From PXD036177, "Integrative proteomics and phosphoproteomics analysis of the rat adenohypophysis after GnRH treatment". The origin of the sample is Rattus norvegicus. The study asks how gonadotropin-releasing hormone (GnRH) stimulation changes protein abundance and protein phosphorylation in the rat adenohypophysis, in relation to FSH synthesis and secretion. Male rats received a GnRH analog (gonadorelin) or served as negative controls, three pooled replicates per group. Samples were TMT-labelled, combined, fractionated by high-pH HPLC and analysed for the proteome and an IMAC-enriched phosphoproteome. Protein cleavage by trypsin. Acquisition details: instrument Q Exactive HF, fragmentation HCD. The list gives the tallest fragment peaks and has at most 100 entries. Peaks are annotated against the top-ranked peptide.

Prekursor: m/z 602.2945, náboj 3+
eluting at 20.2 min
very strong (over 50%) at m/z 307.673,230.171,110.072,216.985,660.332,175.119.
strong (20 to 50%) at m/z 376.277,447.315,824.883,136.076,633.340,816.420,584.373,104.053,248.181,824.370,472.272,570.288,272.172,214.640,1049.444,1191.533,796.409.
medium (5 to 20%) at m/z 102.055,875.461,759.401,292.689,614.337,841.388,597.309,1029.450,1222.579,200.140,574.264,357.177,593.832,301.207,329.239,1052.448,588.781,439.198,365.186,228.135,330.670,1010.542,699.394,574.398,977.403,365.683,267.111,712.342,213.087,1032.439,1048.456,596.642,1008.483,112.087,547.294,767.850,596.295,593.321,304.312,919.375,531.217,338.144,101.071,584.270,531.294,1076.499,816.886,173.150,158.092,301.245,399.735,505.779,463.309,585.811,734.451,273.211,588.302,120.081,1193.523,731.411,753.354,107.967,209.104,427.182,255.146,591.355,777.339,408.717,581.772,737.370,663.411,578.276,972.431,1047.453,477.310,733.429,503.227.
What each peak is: {"y_5 2+": 307.673, "tag ion": 230.171, "b_5": 660.332, "y_1": 175.119, "b_7": 816.420, "imm M": 104.053, "b_3": 472.272, "y_2": 272.172, "y_3 2+": 214.640, "b_10": 1191.533, "imm E": 102.055, "b_6": 759.401, "y_5": 614.337, "y_7-NH3": 841.388, "y_5-NH3": 597.309, "y_9-NH3": 1029.450, "b_1": 301.207, "y_6 2+": 365.186, "y_6-NH3": 712.342, "imm R-NH3": 112.087, "precursor-H2O 3+": 596.295, "b_9": 1076.499, "y_1-NH3": 158.092, "a_1": 273.211, "a_6": 731.411, "y_2-NH3": 255.146}
Sequence: (tmt)-AGNMGVGMEDGERPR
Confidence: 99%
Next best: none
Precursor mass error: +3.2 ppm | Intensity explained: 38% | Residues whose order the peaks leave open: G2-N3, M4-G5, M8-E9, G11-E12